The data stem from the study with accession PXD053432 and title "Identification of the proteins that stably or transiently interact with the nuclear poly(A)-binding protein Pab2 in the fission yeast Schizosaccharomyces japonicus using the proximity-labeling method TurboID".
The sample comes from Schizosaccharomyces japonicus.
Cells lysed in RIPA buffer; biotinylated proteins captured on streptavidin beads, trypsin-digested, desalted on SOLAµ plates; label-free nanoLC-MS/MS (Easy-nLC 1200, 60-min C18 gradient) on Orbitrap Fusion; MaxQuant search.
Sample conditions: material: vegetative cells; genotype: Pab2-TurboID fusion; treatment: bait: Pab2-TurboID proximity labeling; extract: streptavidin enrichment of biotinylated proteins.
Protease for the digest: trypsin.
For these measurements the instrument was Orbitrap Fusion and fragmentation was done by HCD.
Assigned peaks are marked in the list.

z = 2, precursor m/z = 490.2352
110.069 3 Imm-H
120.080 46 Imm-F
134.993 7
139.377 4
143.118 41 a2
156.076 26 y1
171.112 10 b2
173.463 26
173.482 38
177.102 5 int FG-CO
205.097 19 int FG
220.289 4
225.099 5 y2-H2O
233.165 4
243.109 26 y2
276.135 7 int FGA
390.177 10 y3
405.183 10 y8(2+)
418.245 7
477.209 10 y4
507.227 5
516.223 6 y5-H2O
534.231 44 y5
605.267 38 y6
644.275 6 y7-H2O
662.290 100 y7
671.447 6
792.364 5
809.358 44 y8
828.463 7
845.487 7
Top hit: GIFGAGSFSH (confidence 99%)
Mods: none; Elemental formula: C45H62N12O13; Monoisotopic mass: 978.4559 Da; Cleavages seen: 8 of 9; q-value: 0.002; Precursor neutral mass: 978.456 Da